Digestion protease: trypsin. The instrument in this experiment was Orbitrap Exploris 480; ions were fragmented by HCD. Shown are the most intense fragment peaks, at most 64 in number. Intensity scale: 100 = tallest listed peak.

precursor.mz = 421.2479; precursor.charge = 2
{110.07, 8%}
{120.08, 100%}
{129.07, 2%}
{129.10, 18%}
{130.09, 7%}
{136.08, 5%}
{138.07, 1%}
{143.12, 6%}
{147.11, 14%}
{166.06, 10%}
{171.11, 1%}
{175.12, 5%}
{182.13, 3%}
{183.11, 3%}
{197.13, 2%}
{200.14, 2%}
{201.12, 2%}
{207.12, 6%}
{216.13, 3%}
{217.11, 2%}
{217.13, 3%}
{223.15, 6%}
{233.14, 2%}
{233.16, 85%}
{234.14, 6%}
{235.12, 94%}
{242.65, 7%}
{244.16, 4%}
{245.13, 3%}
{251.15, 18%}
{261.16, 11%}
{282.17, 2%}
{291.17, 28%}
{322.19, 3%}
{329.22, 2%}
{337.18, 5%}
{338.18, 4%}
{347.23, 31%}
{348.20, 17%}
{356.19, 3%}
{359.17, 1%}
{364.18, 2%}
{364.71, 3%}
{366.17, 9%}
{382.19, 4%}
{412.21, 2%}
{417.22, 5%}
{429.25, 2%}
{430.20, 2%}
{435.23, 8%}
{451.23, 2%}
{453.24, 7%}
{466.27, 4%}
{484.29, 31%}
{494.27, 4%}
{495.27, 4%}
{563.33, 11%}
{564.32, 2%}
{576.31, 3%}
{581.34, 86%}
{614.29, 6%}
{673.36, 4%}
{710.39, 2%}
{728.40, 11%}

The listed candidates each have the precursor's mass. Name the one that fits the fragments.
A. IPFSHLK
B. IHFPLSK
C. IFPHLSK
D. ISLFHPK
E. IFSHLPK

Selected: C, IFPHLSK.

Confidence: 99%
Ion assignments: 147.11 [y1+], 234.14 [y2+], 347.23 [y3+], 484.29 [y4+], 242.65 [y4++], 581.34 [y5+], 291.17 [y5++], 728.40 [y6+], 364.71 [y6++], 261.16 [b2+], 495.27 [b4+], 348.20 [b6++], 129.10 [y1-H2O+], 130.09 [y1-NH3+], 216.13 [y2-H2O+], 329.22 [y3-H2O+], 466.27 [y4-H2O+], 563.33 [y5-H2O+], 282.17 [y5-H2O++], 710.39 [y6-H2O+], 356.19 [y6-NH3++], 233.16 [a2+], 183.11 [int(LS-H2O)], 201.12 [int(LS)], 207.12 [int(PH-CO)], 217.13 [int(FP-CO)], 223.15 [int(HL-CO)], 235.12 [int(PH)], 245.13 [int(FP)], 251.15 [int(HL)], 338.18 [int(HLS)], 382.19 [int(FPH)], 435.23 [int(PHLS)], 110.07 [immonium H], 120.08 [immonium F]